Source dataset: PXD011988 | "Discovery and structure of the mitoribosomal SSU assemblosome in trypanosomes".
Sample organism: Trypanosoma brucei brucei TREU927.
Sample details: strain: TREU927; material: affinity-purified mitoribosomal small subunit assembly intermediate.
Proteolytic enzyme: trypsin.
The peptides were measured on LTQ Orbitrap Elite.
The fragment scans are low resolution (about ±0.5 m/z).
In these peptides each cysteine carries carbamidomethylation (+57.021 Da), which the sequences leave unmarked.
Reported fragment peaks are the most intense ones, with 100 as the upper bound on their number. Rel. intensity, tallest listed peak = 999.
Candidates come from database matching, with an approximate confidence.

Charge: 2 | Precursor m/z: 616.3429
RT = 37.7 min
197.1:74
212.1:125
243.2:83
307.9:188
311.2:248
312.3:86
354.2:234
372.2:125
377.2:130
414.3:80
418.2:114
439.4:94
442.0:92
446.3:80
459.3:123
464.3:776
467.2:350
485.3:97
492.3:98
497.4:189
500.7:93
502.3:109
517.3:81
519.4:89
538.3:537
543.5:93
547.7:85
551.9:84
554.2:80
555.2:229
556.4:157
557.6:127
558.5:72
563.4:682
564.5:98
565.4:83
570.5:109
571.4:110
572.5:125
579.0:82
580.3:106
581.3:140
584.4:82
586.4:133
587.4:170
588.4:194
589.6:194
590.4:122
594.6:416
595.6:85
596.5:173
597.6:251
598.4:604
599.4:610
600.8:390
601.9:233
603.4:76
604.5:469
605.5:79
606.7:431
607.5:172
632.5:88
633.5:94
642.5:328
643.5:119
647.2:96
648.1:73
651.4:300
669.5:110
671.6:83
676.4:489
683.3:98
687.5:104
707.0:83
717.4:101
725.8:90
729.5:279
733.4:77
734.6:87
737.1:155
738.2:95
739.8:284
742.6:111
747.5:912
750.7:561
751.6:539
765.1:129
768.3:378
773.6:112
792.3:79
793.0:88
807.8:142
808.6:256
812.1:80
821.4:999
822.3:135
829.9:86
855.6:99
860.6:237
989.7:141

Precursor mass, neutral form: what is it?
1230.671 Da, i.e. (m/z − 1.00728) × 2.

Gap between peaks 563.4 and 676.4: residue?
gap=113.0; residue=leucine or isoleucine (L/I); residue mass=113.1

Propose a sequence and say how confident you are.
  ELEIALVSTEK - 0.99

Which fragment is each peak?
- y3 +TEK, 377.2
- y4 +S, 464.3
- y5 +V, 563.4
- y6 +L, 676.4
- y7 +A, 747.5
- y8 +I, 860.6
- y9 +E, 989.7
- b2 +EL, 243.2
- b3 +E, 372.2
- b4 +I, 485.3
- b6 +AL, 669.5
- b8 +VS, 855.6
- y4-18, 446.3
- y7-18, 729.5
- b3-18, 354.2
- y5+i, 564.5

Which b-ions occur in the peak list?
b2, b3, b4, b6 and b8.

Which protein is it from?
C2 domain-containing protein (Tb04.29M18.770, Q583I5), residues 385 to 395.

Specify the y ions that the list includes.
y3, y4, y5, y6, y7, y8 and y9.